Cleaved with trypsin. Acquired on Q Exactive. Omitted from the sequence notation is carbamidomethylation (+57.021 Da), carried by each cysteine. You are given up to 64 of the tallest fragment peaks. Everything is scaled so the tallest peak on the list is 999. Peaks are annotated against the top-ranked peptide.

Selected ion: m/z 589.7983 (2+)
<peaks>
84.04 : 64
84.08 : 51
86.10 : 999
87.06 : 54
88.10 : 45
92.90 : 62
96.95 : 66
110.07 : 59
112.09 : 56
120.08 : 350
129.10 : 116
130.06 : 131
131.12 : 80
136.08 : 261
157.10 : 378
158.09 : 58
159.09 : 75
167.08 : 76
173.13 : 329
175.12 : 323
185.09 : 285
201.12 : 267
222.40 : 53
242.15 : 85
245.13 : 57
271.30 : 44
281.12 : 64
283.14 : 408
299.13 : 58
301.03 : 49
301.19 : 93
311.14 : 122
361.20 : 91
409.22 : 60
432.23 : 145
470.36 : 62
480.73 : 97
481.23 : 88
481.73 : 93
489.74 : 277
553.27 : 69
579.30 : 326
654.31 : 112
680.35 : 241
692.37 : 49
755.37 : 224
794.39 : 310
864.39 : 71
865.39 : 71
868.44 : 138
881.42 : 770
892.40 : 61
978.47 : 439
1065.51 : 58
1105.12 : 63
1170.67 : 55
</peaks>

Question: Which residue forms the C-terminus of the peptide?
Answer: R, arginine.

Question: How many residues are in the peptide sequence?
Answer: 10 amino acid residues.

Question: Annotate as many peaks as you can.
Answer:
ion	m/z
y1	175.12
y2	361.20
y3	432.23
y4	579.30
y5	680.35
y6	794.39
y7	881.42
y8	978.47
y8²⁺	489.74
y9	1065.51
b2	201.12
y1-NH3	158.09
y7-NH3	864.39
y8-H2O²⁺	480.73
y8-NH3²⁺	481.23
a2	173.13
internal-SP-CO	157.10
internal-SP-H2O	167.08
internal-SP	185.09
internal-PSN-H2O	281.12
internal-PSN	299.13
imm L/I	86.10
imm N	87.06
imm R-NH3	112.09
imm F	120.08
imm W	159.09
y8-NH3²⁺+i	481.73
y7-NH3+i	865.39

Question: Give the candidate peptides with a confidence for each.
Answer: ISPSNTFAWR 99%

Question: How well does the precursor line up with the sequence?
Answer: Calc. m/z 589.8013, error -5.1 ppm.

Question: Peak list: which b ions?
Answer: b2.

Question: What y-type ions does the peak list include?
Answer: y1, y2, y3, y4, y5, y6, y7, y8 and y9.

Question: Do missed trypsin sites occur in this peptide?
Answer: Missed sites: 0.